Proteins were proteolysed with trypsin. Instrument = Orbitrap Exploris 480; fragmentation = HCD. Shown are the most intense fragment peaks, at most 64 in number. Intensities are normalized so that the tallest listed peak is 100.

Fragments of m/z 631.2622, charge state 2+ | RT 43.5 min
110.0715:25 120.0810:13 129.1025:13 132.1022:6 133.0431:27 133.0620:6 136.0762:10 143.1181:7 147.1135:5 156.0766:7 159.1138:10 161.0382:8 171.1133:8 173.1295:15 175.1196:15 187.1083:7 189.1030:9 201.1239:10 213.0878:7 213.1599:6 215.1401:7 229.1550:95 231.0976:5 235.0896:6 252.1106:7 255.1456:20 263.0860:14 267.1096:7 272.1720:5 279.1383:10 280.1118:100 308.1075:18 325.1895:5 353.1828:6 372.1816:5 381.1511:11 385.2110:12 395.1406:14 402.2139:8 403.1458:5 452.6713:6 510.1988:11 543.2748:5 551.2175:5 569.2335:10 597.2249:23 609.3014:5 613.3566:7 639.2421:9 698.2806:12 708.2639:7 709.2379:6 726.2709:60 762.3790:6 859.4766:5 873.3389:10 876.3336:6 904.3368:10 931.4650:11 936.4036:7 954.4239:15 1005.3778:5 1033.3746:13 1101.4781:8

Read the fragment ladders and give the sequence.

Neutral mass 1260.510 Da (precursor m/z 631.2622, 2+).

Reading the y ions from the C-terminus, with water plus a proton (19.018) as the start:
y1 132.1022: +113.0844 = L/I
y2 229.1550: +97.0528 = P
y 609.3014: +380.1464 = residues left unassigned
y 954.4239: +345.1225 = residues left unassigned
y 1101.4781: +147.0542 = F
Step from the final y ion to the whole peptide (MH+): 160.04 = C(+57.02)

Reading the b ions from the N-terminus, with a proton (1.007) as the start:
b2 308.1075: +307.1002 = a gap (could be C(+57.02) + F, in either order)
b3 395.1406: +87.0331 = S
b 904.3368: +509.1962 = residues left unassigned
b 1033.3746: +129.0378 = E
MH+ - H2O - last b ion: 210.13 = a gap (could be L/I + P, in either order)

The complement of y 609.3014 lies 258.08 from b 395.1406: maybe E + E
The complement of y 609.3014 lies 251.11 from b 904.3368: a gap (could be H + N, in either order)

Putting the steps together: C(+57.02)FS{258.08}{251.11}EPL. This is not a full sequence. L is written for L/I.

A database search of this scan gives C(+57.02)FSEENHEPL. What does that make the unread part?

258.08 Da is EE, whose residues add up to 258.085.
251.11 Da is NH, whose residues add up to 251.102.
Peptide mass: 1260.508 Da (calculated).

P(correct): 99%
Ion assignments: 110.0715: imm H, 120.0810: imm F, 132.1022: y1+, 133.0431: a1+, 229.1550: y2+, 252.1106: internal-NH, 267.1096: internal-HE, 280.1118: a2+, 308.1075: b2+, 381.1511: internal-ENH, 395.1406: b3+, 452.6713: b7++, 510.1988: internal-EENH, 609.3014: y5+, 876.3336: a7+, 904.3368: b7+, 936.4036: y8-H2O+, 954.4239: y8+, 1005.3778: a8+, 1033.3746: b8+, 1101.4781: y9+